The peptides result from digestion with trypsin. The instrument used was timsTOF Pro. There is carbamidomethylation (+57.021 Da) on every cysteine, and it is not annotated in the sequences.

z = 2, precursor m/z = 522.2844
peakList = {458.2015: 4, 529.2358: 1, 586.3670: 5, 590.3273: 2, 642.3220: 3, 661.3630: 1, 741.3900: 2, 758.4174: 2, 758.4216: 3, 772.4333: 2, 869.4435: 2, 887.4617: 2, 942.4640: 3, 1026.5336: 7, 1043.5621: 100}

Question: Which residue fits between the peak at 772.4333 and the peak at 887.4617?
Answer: It works out to 115.0284, which fits aspartate (D) (residue mass 115.0269).

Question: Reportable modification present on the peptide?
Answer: No reportable modification.

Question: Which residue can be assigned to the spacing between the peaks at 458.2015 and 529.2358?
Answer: Observed 71.0343, residue mass 71.0371, matched to alanine (A).

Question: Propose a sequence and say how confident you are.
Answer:
  RDADALVQR (confidence 0.99)

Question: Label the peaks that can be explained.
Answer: prec at 1043.5621 | y5 at 586.3670 | b4 at 458.2015 | b6 at 642.3220 | b8 at 869.4435 | b7 at 741.3900 | y8 at 887.4617 | y7 at 772.4333 | b5 at 529.2358

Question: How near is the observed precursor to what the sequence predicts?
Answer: m/z calculated: 522.2833. Resulting error: +2.2 ppm.